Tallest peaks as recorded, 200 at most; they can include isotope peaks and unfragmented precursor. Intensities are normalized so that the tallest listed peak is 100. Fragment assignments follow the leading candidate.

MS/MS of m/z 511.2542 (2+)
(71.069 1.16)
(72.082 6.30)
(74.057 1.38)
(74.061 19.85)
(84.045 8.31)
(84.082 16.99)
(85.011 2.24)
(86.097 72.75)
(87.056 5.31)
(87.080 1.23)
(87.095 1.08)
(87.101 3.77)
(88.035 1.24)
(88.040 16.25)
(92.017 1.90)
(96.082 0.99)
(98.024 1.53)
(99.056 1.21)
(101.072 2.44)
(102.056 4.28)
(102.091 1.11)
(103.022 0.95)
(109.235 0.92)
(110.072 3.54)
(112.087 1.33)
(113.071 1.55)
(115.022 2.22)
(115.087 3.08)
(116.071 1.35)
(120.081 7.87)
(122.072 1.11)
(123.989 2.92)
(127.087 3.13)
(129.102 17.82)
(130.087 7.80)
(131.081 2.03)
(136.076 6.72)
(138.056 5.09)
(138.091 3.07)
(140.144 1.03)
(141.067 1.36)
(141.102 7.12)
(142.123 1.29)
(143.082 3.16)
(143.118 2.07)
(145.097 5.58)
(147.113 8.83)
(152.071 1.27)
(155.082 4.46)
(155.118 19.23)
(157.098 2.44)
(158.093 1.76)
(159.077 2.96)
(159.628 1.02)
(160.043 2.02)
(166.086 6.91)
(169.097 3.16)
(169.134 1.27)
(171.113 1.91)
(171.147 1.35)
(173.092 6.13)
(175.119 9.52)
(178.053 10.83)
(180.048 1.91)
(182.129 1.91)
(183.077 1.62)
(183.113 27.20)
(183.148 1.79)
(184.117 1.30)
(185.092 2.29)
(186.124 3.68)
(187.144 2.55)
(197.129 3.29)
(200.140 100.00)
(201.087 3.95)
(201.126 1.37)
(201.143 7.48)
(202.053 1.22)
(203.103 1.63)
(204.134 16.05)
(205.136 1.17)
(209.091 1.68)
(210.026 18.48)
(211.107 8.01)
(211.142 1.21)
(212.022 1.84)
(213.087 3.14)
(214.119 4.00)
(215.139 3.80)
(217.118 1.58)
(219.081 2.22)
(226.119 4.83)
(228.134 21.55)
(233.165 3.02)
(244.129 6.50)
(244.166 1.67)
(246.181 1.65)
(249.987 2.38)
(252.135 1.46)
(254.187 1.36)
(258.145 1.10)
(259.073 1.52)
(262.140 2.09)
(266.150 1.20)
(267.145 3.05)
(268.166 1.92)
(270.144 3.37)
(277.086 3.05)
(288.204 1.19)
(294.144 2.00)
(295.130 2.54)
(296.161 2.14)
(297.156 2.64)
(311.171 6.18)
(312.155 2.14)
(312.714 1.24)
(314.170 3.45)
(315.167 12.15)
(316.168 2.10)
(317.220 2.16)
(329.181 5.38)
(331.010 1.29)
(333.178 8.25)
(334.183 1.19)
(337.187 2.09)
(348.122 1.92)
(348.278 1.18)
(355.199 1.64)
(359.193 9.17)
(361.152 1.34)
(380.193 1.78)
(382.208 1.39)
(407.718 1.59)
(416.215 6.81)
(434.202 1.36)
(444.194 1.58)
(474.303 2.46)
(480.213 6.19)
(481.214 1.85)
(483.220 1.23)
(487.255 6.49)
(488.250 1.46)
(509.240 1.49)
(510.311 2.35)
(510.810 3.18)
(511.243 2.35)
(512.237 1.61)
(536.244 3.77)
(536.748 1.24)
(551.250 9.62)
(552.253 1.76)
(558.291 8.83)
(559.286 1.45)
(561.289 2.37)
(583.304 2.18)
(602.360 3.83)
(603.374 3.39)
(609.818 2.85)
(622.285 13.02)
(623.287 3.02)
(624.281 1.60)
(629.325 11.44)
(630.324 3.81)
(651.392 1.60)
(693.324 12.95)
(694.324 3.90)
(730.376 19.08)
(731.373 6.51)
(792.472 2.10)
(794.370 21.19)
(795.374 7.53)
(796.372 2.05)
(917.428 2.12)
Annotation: 74.061 [imm. T], 84.045 [imm. E-H2O], 84.082 [imm. K-NH3], 86.097 [imm. L/I], 87.056 [a1], 102.056 [imm. E], 115.087 [int AA-CO], 129.102 [y1-H2O], 130.087 [y1-NH3], 143.082 [int AA], 145.097 [int TA-CO], 147.113 [y1], 155.082 [int TA-H2O], 173.092 [int TA], 186.124 [y2-H2O], 187.144 [int LT-CO], 197.129 [int LT-H2O], 200.140 [a2], 201.143 [a2+i], 204.134 [y2], 205.136 [y2+i], 211.107 [b2-NH3], 214.119 [int AAA], 215.139 [int LT], 219.081 [int AM[Oxidation]], 226.119 [int TAA-H2O], 228.134 [b2], 244.129 [int TAA], 259.073 [int M[Oxidation]E-H2O], 277.086 [int M[Oxidation]E], 311.171 [b3-H2O], 312.155 [b3-NH3], 315.167 [y3-H2O], 316.168 [y3-H2O+i], 329.181 [b3], 333.178 [y3], 334.183 [y3+i], 348.122 [int AM[Oxidation]E], 361.152 [int AAAM[Oxidation]], 382.208 [b4-H2O], 416.215 [y4-CH4SO], 480.213 [y4], 481.214 [y4+i], 551.250 [y5], 552.253 [y5+i], 558.291 [y6-CH4SO], 622.285 [y6], 623.287 [y6+i], 629.325 [y7-CH4SO], 630.324 [y7-CH4SO+i], 693.324 [y7], 694.324 [y7+i], 730.376 [y8-CH4SO], 731.373 [y8-CH4SO+i], 794.370 [y8], 795.374 [y8+i], 796.372 [y8+2i]
Top candidate: NLTAAAM[Oxidation]EGK - 0.99
Modified residues: oxidation on M7
Elemental formula: C41H72N12O16S
Calculated monoisotopic mass: 1020.4910 Da
Precursor mass error: +2.8 ppm
Protein match: ATP-dependent Clp protease ATP-binding subunit ClpC1 (clpC1, A0R574)
Location: 177-186
Stretches of unproven order: N1-L2

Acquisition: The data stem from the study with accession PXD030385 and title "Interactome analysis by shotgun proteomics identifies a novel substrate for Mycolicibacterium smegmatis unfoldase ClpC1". Sample: Mycolicibacterium smegmatis MC2 155. The sample was digested using trypsin. The measurements were made on Q Exactive.